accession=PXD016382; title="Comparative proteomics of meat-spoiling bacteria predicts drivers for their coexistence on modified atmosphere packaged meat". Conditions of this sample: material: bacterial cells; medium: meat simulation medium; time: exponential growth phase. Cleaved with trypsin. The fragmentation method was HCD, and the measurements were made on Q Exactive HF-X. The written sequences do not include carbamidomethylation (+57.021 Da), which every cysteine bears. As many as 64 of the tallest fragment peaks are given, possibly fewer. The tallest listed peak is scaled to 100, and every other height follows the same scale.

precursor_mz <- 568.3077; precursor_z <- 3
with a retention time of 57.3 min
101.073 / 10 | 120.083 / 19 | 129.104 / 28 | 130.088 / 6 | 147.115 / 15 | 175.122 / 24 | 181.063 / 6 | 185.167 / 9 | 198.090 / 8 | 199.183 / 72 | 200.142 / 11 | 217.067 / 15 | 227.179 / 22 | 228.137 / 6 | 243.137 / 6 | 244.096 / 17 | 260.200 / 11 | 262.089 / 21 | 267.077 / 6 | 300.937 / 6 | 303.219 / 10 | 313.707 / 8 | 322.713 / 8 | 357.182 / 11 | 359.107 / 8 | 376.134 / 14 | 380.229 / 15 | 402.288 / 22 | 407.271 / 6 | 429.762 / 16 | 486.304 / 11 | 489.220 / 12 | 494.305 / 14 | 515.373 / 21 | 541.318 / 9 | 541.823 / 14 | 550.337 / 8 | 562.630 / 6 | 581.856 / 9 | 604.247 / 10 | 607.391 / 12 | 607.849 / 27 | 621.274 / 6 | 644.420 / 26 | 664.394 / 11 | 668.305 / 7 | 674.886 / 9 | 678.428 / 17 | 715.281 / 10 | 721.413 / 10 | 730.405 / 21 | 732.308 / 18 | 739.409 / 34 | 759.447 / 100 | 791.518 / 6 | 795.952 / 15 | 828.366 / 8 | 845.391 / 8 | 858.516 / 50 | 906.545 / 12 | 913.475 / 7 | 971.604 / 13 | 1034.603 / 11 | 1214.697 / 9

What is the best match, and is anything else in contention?
M[+15.9949]NNIDQLVDEIVKR, 0.99

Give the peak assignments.
101.07 imm(Q), 175.12 y1, 198.09 b2-CH4SO, 200.14 NI-CO internal, 228.14 NI internal, 243.14 EI internal, 244.10 DQ internal, 262.09 b2, 303.22 y2, 313.71 y5-H2O^2, 322.71 y5^2, 357.18 IDQ internal, 359.11 b3-NH3, 376.13 b3, 380.23 y6^2, 402.29 y3, 429.76 y7^2, 486.30 y8^2, 489.22 b4, 515.37 y4, 541.82 y9-NH3^2, 550.34 y9^2, 562.63 precursor-NH3^3, 604.25 b5, 607.85 y10^2, 644.42 y5, 664.39 y11^2, 668.31 b6-CH4SO, 715.28 b6-NH3, 721.41 y12^2, 732.31 b6, 759.45 y6, 828.37 b7-NH3, 845.39 b7, 858.52 y7, 971.60 y8, 1214.70 y10

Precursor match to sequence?
Against the calculated m/z of 568.2979, the error is +17.2 ppm.

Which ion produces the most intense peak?
The peak at m/z 759.447 is y6: the last 6 residues (DEIVKR), charge 1+.